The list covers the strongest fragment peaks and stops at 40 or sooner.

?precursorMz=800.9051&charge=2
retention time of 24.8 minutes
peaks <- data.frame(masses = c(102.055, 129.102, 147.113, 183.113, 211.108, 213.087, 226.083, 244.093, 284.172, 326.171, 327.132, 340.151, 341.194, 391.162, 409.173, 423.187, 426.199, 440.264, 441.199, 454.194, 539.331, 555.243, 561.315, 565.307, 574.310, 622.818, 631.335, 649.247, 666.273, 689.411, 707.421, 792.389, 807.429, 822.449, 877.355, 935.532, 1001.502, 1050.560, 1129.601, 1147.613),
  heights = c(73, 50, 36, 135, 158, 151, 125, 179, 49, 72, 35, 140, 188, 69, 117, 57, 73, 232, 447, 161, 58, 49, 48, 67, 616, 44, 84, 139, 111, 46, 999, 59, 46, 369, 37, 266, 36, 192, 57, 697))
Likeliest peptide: (-17.03)-QVENPDLDPAVVGHK
How sure: 0.99
Monoisotopic mass: 1599.7893 Da; Mass error: +4.0 ppm; Cleavages seen: 12 of 14; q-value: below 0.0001; Protein match: Small ribosomal subunit protein uS3 (rps3, Q6LXE7); Protein's organism: Methanococcus maripaludis; Residues whose order the peaks leave open: Q1-V2, P9-A10
Identified fragments:
| m/z | ion |
|---|---|
| 707.421 | y7+ |
| 1147.613 | y11+ |
| 574.310 | y11++ |
| 441.199 | int(PDLD) |
| 822.449 | y8+ |
| 935.532 | y9+ |
| 440.264 | y4+ |
| 1050.560 | y10+ |
| 341.194 | y3+ |
| 244.093 | int(EN) |
| 454.194 | b4+ |
| 211.108 | b2+ |
| 213.087 | int(PD) |
| 340.151 | b3+ |
| 649.247 | b6-NH3+ |
| 183.113 | a2+ |
| 226.083 | int(EN-H2O) |
| 666.273 | b6+ |
| 631.335 | y12++ |
| 426.199 | a4+ |
| 102.055 | imm. E |
| 326.171 | int(PDL) |
| 565.307 | y11-H2O++ |
| 792.389 | precursor-NH3++ |
| 539.331 | y5+ |
| 1129.601 | y11-H2O+ |
| 129.102 | y1-H2O+ |
| 284.172 | y2+ |
| 561.315 | int(PAVVGH) |
| 622.818 | y12-NH3++ |
| 877.355 | b8-NH3+ |
| 147.113 | y1+ |
| 327.132 | int(NPD) |

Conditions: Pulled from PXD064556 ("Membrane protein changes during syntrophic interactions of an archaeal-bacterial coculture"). The study covers Nitratidesulfovibrio vulgaris str. Hildenborough and Methanococcus maripaludis S2. Experimental condition: treatment: monoculture; material: whole cells; medium: CCMA medium, anaerobic, 37 °C; time: stationary phase. The protease here was trypsin. Acquired on Orbitrap Exploris 480 with HCD.